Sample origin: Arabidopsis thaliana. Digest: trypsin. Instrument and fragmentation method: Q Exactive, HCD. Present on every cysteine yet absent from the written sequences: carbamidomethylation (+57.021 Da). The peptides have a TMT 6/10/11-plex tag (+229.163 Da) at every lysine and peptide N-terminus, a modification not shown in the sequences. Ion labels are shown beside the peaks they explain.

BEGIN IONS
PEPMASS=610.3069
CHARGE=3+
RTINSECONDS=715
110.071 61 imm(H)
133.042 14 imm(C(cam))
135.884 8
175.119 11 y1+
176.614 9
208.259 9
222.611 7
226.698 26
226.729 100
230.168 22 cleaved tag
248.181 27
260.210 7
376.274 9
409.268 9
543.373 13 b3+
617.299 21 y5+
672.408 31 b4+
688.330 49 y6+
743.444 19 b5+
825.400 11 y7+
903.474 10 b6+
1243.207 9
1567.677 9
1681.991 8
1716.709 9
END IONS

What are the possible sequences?
LSLEACTHAAQNER
Confidence: near certain, 99%

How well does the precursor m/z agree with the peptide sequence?
That is an error of -6.1 ppm, since the calculated m/z is 610.3106.

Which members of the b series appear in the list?
b3, b4, b5 and b6.

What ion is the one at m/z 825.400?
m/z 825.400 represents y7+, namely the last 7 residues (HAAQNER), charge 1+.

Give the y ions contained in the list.
y1, y5, y6 and y7.